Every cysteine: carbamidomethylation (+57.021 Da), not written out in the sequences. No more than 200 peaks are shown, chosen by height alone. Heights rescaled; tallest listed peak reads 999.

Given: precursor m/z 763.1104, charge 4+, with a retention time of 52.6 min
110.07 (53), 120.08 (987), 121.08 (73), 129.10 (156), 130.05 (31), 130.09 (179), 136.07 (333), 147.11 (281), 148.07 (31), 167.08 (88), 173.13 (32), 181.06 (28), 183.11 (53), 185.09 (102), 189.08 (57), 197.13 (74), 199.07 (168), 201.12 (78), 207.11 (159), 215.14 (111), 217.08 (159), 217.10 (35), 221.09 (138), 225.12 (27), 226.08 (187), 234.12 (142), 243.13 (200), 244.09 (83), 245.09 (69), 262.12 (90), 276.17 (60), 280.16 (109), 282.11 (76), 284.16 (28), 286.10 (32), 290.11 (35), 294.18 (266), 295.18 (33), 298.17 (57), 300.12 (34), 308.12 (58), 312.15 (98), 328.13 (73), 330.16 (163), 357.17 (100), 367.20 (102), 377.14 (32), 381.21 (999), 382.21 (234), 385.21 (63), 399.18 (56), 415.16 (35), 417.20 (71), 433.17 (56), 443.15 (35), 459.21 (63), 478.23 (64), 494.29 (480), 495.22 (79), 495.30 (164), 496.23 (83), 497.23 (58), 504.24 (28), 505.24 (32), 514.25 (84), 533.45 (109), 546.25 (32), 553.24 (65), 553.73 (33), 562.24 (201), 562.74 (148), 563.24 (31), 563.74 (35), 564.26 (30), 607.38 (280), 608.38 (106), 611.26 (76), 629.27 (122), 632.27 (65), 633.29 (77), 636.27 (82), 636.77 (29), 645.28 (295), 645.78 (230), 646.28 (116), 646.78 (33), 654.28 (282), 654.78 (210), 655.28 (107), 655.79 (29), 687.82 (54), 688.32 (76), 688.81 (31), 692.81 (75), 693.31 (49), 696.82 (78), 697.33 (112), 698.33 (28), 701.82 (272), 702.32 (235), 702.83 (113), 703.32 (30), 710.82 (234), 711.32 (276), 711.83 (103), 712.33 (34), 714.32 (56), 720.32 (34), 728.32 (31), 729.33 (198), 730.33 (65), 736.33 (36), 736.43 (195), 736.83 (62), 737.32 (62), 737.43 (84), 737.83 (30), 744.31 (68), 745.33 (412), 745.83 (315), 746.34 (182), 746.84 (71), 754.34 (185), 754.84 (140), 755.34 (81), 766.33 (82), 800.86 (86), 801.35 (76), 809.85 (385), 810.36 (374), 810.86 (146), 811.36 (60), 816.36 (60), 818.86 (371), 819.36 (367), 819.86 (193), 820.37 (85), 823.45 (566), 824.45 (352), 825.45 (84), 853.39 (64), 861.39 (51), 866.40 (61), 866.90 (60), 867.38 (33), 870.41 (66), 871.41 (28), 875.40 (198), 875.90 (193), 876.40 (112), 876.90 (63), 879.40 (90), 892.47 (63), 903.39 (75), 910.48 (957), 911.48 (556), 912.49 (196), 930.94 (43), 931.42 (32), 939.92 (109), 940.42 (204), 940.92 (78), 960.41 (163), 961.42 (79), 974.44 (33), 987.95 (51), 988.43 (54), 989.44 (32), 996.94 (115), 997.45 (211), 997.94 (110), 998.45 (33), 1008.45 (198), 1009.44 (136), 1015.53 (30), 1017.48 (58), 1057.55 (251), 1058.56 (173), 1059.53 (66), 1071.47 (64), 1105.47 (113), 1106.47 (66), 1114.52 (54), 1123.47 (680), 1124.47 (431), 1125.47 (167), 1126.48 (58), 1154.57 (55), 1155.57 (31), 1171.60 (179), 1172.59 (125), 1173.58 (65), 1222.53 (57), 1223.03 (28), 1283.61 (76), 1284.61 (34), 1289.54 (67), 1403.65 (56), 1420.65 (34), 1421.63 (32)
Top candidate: YGSSPHHLEDPSLSELENFSSEIISFK, high
Calculated mass: 3048.4353 Da
Mass error: -7.5 ppm
Matched intensity: 83%
Cleavages seen: 21 of 26
From protein: Fasciculation and elongation protein zeta-1 (FEZ1, Q99689)
Position in protein: 31-57
Taxon: Homo sapiens
Residues whose order the peaks leave open: Y1-G2, S4-H6, P11-S12, S21-E22
Assigned peaks: 110.07 imm(H), 120.08 imm(F), 121.08 imm(F)+i, 129.10 y1-18, 130.09 y1-17, 136.07 imm(Y), 147.11 y1, 167.08 internal-SP-18, 173.13 internal-SL-28, 183.11 internal-SL-18, 185.09 internal-SP, 189.08 internal-SE-28, 199.07 internal-SE-18, 201.12 internal-SL, 215.14 internal-LE-28, 217.08 internal-SE, 221.09 b2, 225.12 internal-LE-18, 226.08 internal-EN-18, 234.12 internal-NF-28, 243.13 internal-LE, 244.09 internal-EN, 262.12 internal-NF, 276.17 y2-18, 280.16 internal-PSL-18, 282.11 internal-DPS-18, 290.11 b3-18, 294.18 y2, 295.18 y2+i, 298.17 internal-PSL, 300.12 internal-DPS, 308.12 b3, 312.15 internal-LSE-18, 330.16 internal-LSE, 357.17 internal-LEN, 377.14 b4-18, 381.21 y3, 382.21 y3+i, 385.21 internal-PSLS, 417.20 internal-SLSE, 459.21 internal-SPHH, 494.29 y4, 495.22 internal-HLED, 495.30 y4+i, 504.24 internal-LENF, 514.25 internal-PSLSE, 546.25 b15^3, 553.24 b10-18^2, 553.73 b10-18^2+i, 562.24 b10^2, 562.74 b10^2+i, 563.24 b10^2+2i, 563.74 b10^2+3i, 607.38 y5, 608.38 y5+i, 629.27 b6, 645.28 b12-18^2, 645.78 b12-18^2+i, 646.28 b12-18^2+2i, 646.78 b12-18^2+3i, 654.28 b12^2, 654.78 b12^2+i, 701.82 b13-18^2, 702.32 b13-18^2+i, 702.83 b13-18^2+2i, 710.82 b13^2, 711.32 b13^2+i, 711.83 b13^2+2i, 712.33 b13^2+3i, 729.33 internal-PHHLED, 730.33 internal-PHHLED+i, 745.33 b14-18^2, 745.83 b14-18^2+i, 746.34 b14-18^2+2i, 746.84 b14-18^2+3i, 754.34 b14^2, 754.84 b14^2+i, 755.34 b14^2+2i, 766.33 b7, 809.85 b15-18^2, 810.36 b15-18^2+i, 810.86 b15-18^2+2i, 811.36 b15-18^2+3i, 818.86 b15^2, 819.36 b15^2+i, 819.86 b15^2+2i, 820.37 b15^2+3i, 823.45 y7, 824.45 y7+i, 825.45 y7+2i, 861.39 b8-18, 866.40 b16-18^2, 866.90 b16-18^2+i, 875.40 b16^2, 875.90 b16^2+i, 876.40 b16^2+2i, 876.90 b16^2+3i, 879.40 b8, 892.47 y8-18, 910.48 y8, 911.48 y8+i, 912.49 y8+2i, 939.92 b17^2, 940.42 b17^2+i, 940.92 b17^2+2i, 987.95 b18-18^2, 988.43 b18-17^2, 996.94 b18^2, 997.45 b18^2+i, 997.94 b18^2+2i, 1008.45 b9, 1009.44 b9+i, 1057.55 y9, 1058.56 y9+i, 1105.47 b10-18, 1106.47 b10-18+i, 1123.47 b10, 1124.47 b10+i, 1125.47 b10+2i, 1126.48 b10+3i, 1154.57 y10-17, 1155.57 y10-17+i, 1171.60 y10, 1283.61 y11-17, 1284.61 y11-17+i, 1289.54 b12-18, 1420.65 b13

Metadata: Source species: Homo sapiens. MS2 fragmentation method: HCD.